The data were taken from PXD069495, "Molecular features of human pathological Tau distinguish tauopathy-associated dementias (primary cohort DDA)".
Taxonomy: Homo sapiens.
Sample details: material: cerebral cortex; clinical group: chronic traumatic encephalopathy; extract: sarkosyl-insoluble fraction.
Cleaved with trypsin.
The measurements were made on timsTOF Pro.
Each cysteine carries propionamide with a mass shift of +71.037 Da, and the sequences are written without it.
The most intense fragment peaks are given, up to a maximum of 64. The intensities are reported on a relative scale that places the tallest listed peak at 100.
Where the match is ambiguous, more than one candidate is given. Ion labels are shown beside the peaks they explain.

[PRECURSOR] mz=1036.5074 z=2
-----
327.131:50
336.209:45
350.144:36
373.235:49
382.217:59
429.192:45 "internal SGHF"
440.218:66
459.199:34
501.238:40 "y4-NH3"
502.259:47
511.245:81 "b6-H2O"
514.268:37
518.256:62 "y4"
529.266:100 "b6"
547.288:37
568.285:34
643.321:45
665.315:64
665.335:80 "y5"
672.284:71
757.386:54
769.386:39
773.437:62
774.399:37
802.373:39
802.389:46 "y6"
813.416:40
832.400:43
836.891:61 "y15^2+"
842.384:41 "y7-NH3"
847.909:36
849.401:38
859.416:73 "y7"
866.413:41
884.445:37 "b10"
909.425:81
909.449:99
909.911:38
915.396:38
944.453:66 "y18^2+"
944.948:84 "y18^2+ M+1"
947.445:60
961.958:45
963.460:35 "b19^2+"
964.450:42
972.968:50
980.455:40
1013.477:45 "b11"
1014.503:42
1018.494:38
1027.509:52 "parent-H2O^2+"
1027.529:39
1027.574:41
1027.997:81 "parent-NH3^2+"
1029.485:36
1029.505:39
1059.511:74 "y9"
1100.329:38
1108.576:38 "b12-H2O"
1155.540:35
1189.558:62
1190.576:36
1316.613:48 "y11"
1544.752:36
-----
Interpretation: LAASGEGGLQELSGHFENQK (confident, 99%)
Modifications: none
Elemental formula: C88H138N26O32
Error: +1.5 ppm
Matched intensity: 37%
Source protein: Drebrin (DBN1, Q16643)
Position in protein: 43-62
Precursor neutral mass: 2071.000 Da
Order not fixed by the main ion series: L1-A2, A3-G5, G7-L9, L12-S13, E17-Q19